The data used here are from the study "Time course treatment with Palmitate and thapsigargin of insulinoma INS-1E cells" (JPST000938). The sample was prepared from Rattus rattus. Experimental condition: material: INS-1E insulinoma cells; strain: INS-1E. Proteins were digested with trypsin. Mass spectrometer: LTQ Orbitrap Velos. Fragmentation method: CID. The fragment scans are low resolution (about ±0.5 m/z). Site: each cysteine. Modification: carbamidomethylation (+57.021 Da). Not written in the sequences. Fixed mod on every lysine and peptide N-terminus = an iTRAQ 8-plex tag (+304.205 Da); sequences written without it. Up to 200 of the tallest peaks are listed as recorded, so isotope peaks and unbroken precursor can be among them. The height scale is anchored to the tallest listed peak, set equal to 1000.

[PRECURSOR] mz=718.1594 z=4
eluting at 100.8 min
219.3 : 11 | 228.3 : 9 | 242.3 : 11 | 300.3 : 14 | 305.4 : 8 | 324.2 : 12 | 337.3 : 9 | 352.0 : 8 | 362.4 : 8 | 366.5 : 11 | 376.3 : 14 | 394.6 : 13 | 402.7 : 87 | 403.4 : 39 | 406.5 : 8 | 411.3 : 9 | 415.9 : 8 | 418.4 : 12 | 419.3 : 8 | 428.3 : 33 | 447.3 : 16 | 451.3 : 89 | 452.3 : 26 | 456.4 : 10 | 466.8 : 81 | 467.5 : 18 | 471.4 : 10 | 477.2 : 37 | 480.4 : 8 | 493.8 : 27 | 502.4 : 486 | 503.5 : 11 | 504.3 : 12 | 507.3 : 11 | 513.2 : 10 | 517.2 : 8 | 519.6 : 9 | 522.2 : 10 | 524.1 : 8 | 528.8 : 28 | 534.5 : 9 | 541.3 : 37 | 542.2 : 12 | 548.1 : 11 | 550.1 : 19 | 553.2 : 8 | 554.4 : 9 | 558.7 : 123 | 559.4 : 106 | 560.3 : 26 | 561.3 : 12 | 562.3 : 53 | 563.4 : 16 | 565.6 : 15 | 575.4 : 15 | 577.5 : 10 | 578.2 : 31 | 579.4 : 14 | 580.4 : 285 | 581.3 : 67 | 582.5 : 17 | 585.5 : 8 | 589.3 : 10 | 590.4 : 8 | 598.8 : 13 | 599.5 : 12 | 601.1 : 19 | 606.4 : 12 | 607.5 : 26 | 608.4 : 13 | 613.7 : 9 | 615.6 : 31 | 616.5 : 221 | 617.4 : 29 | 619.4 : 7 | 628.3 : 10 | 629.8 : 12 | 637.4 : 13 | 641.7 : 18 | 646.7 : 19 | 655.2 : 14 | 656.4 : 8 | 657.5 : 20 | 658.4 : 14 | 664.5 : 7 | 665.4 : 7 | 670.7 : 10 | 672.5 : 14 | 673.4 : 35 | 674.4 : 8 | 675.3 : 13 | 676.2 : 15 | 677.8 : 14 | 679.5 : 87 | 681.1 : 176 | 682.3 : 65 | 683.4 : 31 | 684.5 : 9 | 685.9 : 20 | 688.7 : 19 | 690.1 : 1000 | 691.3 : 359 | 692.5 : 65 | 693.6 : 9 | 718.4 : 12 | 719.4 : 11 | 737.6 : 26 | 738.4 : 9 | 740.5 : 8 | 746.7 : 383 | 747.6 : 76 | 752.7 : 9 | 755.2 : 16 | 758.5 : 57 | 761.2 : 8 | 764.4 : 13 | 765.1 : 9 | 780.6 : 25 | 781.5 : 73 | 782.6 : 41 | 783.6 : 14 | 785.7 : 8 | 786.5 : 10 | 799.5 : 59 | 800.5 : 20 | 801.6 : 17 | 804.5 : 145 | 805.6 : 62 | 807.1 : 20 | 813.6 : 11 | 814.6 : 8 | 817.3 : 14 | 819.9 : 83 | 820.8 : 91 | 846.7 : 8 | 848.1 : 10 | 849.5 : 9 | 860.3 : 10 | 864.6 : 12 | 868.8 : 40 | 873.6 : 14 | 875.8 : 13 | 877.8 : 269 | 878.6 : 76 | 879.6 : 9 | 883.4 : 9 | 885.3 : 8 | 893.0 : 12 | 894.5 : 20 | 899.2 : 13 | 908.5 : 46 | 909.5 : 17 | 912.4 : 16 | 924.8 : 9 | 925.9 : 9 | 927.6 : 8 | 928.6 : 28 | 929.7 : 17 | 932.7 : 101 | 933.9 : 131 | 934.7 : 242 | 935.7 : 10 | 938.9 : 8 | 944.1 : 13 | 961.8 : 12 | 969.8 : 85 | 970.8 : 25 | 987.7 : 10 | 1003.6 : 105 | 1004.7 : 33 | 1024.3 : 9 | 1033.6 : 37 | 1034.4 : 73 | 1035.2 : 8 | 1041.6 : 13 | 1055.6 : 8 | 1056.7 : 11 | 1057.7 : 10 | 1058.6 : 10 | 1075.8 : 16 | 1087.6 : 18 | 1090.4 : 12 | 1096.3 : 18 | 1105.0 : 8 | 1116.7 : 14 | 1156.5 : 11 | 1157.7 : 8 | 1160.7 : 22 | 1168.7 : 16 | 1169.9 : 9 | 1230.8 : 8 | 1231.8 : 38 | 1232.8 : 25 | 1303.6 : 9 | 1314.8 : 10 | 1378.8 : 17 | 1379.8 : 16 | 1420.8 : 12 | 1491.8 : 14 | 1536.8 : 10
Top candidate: GDTLLQALDFLPLLM(+15.99)QTVEK (firm, 99%)
Modified residues: oxidation on M15 | Precursor error: -1.6 ppm | Explained intensity: 55% | Bond coverage: 13 of 19 | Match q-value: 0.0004 | From protein: Stalled ribosome sensor GCN1 (Gcn1, F1LRI5) | Position in protein: 456-475 | Order taken from the database: G1-D2, L11-M15
Fragment annotation:
b10++ 690.1
b7++ 502.4
y10++ or b11++ 746.7
y2 580.4
y12++ 877.8
b9++ 616.5
b10-H2O++ 681.1
b5 804.5
y13++ 933.9
b7 1003.6
b6 932.7
y1 451.3
y3 679.5
b5++ 402.7
y14++ 969.8
y11++ 819.9
b6++ 466.8
y2 iso1 581.3
b5 iso1 805.6
y2-H2O 562.3
y5 908.5
b9 1231.8
y15++ 1033.6
b2 477.2
b4-H2O 673.4
b7 iso1 1004.7
b3 578.2
y1 iso1 452.3
y4 780.6
b9 iso1 1232.8
y5 iso1 909.5
y2-H2O iso1 563.4
b3 iso1 579.4
b4-H2O iso1 674.4